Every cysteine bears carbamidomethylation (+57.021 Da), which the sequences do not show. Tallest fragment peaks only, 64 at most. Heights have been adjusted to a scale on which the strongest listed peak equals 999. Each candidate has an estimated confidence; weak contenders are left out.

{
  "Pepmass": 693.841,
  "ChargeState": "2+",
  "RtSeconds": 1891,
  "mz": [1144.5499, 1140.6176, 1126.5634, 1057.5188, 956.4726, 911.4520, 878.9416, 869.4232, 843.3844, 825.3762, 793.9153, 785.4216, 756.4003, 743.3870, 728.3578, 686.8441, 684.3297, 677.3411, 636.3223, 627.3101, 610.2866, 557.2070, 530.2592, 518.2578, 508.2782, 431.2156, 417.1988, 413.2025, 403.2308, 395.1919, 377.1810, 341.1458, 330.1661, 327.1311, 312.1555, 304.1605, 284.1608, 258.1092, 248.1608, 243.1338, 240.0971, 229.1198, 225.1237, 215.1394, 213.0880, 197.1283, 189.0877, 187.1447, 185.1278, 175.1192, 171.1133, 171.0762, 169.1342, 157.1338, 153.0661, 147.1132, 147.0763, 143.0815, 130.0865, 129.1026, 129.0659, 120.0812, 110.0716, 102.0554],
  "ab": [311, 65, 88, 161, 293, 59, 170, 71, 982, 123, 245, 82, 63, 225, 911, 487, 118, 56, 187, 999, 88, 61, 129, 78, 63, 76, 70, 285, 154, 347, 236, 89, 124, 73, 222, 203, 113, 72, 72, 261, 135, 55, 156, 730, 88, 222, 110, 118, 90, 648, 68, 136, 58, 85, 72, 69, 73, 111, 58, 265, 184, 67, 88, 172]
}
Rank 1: ELSTIDTPPEER
Posterior probability: 0.99
Modified residues: none; Intensity explained: 59%; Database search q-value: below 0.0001; Measured neutral mass: 1385.667 Da; Residues the ladder does not order: E1-L2, P9-E10
Fragment annotation:
102.0554,a1
171.0762,int. ST-H2O
175.1192,y1
189.0877,int. ST
215.1394,a2
225.1237,b2-H2O
229.1198,int. ID
243.1338,b2
304.1605,y2
312.1555,b3-H2O
330.1661,b3
413.2025,b4-H2O
417.1988,int. STID
431.2156,b4
530.2592,y4
610.2866,y5-NH3
627.3101,y5
728.3578,y6
825.3762,y7-H2O
843.3844,y7
956.4726,y8
1057.5188,y9
1144.5499,y10

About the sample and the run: The sample analysed here came from Frankia alni ACN14a. Sample details: strain: ACN14a. Protein digestion was performed with trypsin. Instrument used: Q Exactive.